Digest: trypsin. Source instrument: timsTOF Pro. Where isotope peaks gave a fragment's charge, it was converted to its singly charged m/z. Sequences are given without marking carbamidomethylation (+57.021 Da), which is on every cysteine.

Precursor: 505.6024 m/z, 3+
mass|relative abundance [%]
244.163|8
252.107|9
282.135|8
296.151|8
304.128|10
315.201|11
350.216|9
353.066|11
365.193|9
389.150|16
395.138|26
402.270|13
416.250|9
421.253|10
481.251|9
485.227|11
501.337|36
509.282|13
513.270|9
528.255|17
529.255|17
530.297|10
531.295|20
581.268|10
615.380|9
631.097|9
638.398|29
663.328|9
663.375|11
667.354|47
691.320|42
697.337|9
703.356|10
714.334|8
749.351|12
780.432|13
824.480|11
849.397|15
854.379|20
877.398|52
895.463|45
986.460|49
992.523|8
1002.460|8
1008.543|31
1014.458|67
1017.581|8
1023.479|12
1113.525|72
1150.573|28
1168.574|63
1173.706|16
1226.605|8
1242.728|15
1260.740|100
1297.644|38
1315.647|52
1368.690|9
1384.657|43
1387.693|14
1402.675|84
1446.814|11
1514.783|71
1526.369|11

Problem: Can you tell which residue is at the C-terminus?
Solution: K (lysine).

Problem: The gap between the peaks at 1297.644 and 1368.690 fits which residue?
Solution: Spacing 71.046 -> alanine (A), residue mass 71.037.

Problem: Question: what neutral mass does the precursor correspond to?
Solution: The expression (m/z − 1.00728) × 3 evaluates to 1513.785 Da.

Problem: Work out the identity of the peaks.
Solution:
* 252.107 = b2
* 350.216 = internal HVI
* 365.193 = b3
* 402.270 = y4
* 421.253 = internal HVIA
* 501.337 = y5
* 528.255 = b4
* 638.398 = y6
* 663.328 = a5
* 691.320 = b5
* 824.480 = y7
* 849.397 = a6
* 877.398 = b6
* 986.460 = a7
* 1014.458 = b7
* 1113.525 = b8
* 1226.605 = b9
* 1297.644 = b10
* 1368.690 = b11
* 1514.783 = p

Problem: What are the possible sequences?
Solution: HNIYYWHVIAAK
Confidence: 0.99

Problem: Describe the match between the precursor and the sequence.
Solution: Calculation gives m/z 505.6016, hence an error of +1.6 ppm.